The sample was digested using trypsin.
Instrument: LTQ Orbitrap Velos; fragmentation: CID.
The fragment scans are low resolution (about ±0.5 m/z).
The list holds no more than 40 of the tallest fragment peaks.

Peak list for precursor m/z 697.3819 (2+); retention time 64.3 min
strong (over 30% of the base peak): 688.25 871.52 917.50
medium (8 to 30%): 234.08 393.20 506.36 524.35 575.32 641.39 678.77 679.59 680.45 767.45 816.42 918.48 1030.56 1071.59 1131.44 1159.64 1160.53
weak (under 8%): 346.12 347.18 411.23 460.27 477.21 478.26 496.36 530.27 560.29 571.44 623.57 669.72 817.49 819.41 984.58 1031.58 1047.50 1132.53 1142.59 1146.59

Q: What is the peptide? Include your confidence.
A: FSELTQLDLISK 99%

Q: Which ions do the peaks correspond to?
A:
y2: 234.08
y3: 347.18
y4: 460.27
y5: 575.32
y7: 816.42
y8: 917.50
y9: 1030.56
y10: 1159.64
b4: 477.21
b7: 819.41
b9: 1047.50
b10: 1160.53
y10-18^2: 571.44
b3-18: 346.12
b5-18: 560.29
y7+i: 817.49
y8+i: 918.48
y9+i: 1031.58

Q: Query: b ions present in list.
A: b4, b7, b9 and b10.